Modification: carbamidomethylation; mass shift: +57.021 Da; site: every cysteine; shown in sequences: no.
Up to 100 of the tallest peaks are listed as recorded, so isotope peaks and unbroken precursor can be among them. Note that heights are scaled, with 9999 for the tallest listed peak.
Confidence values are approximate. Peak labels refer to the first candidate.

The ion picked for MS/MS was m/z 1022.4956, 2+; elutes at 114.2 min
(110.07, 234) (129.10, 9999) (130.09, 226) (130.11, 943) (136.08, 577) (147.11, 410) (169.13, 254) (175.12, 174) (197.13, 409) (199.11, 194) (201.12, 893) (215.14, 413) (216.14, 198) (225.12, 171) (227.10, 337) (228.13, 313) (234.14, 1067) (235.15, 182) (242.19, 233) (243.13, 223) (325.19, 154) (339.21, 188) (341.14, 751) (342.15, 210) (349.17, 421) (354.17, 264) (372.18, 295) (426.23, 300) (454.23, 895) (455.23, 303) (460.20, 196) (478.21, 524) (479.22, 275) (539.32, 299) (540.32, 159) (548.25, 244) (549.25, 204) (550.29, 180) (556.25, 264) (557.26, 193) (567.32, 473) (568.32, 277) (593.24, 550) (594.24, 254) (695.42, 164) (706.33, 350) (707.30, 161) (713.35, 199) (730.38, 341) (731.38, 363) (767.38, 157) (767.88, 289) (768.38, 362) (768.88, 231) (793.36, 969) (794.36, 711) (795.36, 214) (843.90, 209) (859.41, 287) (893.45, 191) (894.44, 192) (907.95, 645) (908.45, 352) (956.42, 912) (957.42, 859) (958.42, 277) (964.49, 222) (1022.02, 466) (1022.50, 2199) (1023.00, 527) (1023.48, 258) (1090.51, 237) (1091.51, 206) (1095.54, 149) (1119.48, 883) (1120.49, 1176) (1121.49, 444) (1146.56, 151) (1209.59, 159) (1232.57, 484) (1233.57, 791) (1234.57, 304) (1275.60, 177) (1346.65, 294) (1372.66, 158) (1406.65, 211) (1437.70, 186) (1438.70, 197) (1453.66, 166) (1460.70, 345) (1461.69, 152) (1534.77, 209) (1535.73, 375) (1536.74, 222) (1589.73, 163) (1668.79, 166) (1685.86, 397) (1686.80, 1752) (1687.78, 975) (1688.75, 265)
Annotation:
m/z 175.12: y1
m/z 731.38: y5
m/z 1146.56: y9
m/z 1275.60: y10
m/z 1406.65: y11
m/z 1022.50: prec++
m/z 1023.00: prec++ isotope
Proposed peptide: AIPVQEMEDNSVLEQWR
Probability correct: 85%
Close rivals: LNMEAINYMAADGDFKIK 5%
Different peptides fit this precursor.
Modified residues: none
Explained intensity: 8%
Cleavages seen: 5 of 16
Protein's organism: Mus musculus
Residues whose order the peaks leave open: A1-E6, D9-V12, L13-W16

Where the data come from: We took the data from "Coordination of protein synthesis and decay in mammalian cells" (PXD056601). In terms of species, the sample is from Mus musculus. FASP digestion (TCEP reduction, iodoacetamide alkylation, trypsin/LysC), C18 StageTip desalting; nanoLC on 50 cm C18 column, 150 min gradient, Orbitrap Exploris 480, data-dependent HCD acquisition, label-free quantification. The peptides come from proteins digested with trypsin. The fragmentation method was HCD, and the measurements were made on Orbitrap Exploris 480.